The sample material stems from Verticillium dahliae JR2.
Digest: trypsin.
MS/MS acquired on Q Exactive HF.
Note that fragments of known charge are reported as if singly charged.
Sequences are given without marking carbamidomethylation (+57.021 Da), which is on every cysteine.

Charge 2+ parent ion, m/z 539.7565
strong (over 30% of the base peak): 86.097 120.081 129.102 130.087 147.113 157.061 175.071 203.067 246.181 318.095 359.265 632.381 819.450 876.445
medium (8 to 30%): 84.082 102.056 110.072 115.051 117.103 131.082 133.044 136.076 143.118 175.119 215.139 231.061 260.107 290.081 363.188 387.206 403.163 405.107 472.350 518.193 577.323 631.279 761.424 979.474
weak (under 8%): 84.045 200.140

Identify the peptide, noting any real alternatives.
SDDECILVK
Est. probability: 99%

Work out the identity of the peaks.
147.113 [y1+], 246.181 [y2+], 359.265 [y3+], 472.350 [y4+], 632.381 [y5+], 761.424 [y6+], 876.445 [y7+], 203.067 [b2+], 318.095 [b3+], 129.102 [y1-H2O+], 130.087 [y1-NH3+], 175.071 [a2+], 231.061 [internal DD], 290.081 [internal EC], 387.206 [internal CIL], 403.163 [internal ECI], 405.107 [internal DEC], 518.193 [internal DECI], 84.045 [imm. E-H2O], 84.082 [imm. K-NH3], 86.097 [imm. L/I], 102.056 [imm. E], 133.044 [imm. C(cam)]

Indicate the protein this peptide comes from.
T-complex protein 1 subunit alpha (BJF96_g3606, A0A2J8D5K4), residues 365 to 373.

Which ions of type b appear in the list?
b2 and b3.

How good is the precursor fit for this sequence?
Calculation gives m/z 539.7579, hence an error of -2.6 ppm.